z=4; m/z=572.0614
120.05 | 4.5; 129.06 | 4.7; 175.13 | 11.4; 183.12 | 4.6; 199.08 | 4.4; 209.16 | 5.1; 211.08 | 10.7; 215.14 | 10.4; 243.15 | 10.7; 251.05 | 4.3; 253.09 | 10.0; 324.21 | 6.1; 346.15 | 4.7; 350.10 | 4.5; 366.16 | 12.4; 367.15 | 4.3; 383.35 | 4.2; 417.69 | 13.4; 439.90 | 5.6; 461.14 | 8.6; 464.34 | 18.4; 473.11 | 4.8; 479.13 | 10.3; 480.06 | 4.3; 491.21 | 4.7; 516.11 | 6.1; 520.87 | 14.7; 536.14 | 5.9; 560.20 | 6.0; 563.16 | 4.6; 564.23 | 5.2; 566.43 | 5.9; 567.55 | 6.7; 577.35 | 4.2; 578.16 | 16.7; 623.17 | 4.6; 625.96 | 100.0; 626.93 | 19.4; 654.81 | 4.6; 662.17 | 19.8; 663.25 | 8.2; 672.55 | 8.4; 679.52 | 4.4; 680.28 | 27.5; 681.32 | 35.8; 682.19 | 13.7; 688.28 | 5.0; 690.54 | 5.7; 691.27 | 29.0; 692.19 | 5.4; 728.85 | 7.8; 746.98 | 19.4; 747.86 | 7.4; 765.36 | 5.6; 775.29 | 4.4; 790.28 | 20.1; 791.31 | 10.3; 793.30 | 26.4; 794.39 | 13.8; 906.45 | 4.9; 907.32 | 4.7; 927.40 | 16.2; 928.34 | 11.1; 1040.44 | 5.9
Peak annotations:
ion	m/z
y(11)^2	625.96
y(12)-18^2	681.32
y(6)	691.27
b(7)	680.28
b(8)	793.30
y(7)	790.28
b(7)-18	662.17
y(13)^2	746.98
y(8)^2	464.34
y(5)	578.16
y(8)	927.40
y(9)^2	520.87
b(8) 13C	794.39
y(11)^3	417.69
b(3)	366.16
y(1)	175.13
y(8) 13C	928.34
b(4)	479.13
y(7) 13C	791.31
b(2)	253.09
b(7)-18 13C	663.25
y(5)-18	560.20
y(9)	1040.44
b(5)	536.14
y(12)^2	690.54
a(8)	765.36
y(6) 13C	692.19
b(9)	906.45
y(4)-18	473.11
y(6)^2	346.15
y(4)	491.21
b(8)-18	775.29
b(4) 13C	480.06
b(3) 13C	367.15
y(10)^2	577.35
Match: DHLLGSGILEPLLHVLSNSDR
Est. probability: 99%
Other contenders: none
Modified residues: none
Calculated monoisotopic mass: 2284.2175 Da
Mass error: -0.5 ppm
Explained intensity: 72%
Backbone bonds with an ion: 16 of 20
Protein match: Importin subunit alpha (Kap-alpha1, O76521)
Location: 216-236
Precursor neutral mass: 2284.216 Da
Order not fixed by the main ion series: D1-H2, S6-G7, N18-D20

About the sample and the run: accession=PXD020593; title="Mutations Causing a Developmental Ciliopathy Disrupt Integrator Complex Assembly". Species listed for the study: Drosophila melanogaster and Homo sapiens. The sample: strain: S2. Peptides were generated by digestion with trypsin. Acquisition instrument: Orbitrap Fusion. MS2 resolution: low (0.5 m/z tolerance).